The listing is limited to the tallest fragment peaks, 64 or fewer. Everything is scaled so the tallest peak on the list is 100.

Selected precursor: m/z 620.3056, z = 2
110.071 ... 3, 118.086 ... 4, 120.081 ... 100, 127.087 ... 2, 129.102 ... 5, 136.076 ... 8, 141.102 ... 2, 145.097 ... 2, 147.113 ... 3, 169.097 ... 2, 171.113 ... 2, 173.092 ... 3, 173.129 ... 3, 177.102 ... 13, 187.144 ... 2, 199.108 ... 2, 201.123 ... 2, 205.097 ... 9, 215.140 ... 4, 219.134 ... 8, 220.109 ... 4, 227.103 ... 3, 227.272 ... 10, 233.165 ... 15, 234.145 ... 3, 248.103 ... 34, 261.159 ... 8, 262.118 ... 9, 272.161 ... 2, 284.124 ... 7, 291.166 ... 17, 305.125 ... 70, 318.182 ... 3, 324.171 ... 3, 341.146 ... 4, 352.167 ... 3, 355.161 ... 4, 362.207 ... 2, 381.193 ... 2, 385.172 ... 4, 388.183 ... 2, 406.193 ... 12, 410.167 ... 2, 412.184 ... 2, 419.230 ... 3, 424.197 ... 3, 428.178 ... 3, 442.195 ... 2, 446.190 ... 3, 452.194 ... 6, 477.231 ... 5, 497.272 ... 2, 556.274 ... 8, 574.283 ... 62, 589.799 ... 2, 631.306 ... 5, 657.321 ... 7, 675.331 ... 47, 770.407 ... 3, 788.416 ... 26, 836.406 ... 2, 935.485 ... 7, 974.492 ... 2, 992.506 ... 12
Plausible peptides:
#1 [+43.0058]-GFGFITPADGSK	strong
Modified residues: carbamylation on the N-terminus | Theoretical neutral mass: 1238.5932 Da | Error: +2.8 ppm | Share of listed intensity explained: 86% | Observed mass: 1238.597 Da | Residues the ladder does not order: G1-F2
Fragment matches:
m/z 120.081: imm(F)
m/z 129.102: y(1)-H2O
m/z 141.102: PA-CO internal
m/z 147.113: y(1)
m/z 169.097: PA internal
m/z 171.113: TP-CO internal
m/z 177.102: FG-CO internal
m/z 187.144: IT-CO internal
m/z 199.108: TP internal
m/z 205.097: FG internal
m/z 215.140: IT internal
m/z 220.109: a(2)
m/z 233.165: FI-CO internal
m/z 234.145: y(2)
m/z 248.103: b(2)
m/z 261.159: FI internal
m/z 284.124: PAD internal
m/z 291.166: y(3)
m/z 305.125: b(3)
m/z 318.182: GFI internal
m/z 341.146: PADG internal
m/z 352.167: FGF internal
m/z 362.207: FIT internal
m/z 385.172: TPAD internal
m/z 388.183: y(4)-H2O
m/z 406.193: y(4)
m/z 419.230: GFIT internal
m/z 424.197: a(4)
m/z 428.178: PADGS internal
m/z 452.194: b(4)
m/z 477.231: y(5)
m/z 556.274: y(6)-H2O
m/z 574.283: y(6)
m/z 657.321: y(7)-H2O
m/z 675.331: y(7)
m/z 770.407: y(8)-H2O
m/z 788.416: y(8)
m/z 935.485: y(9)
m/z 974.492: y(10)-H2O
m/z 992.506: y(10)

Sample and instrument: Peptides were produced with trypsin as the protease. Fragmented using HCD.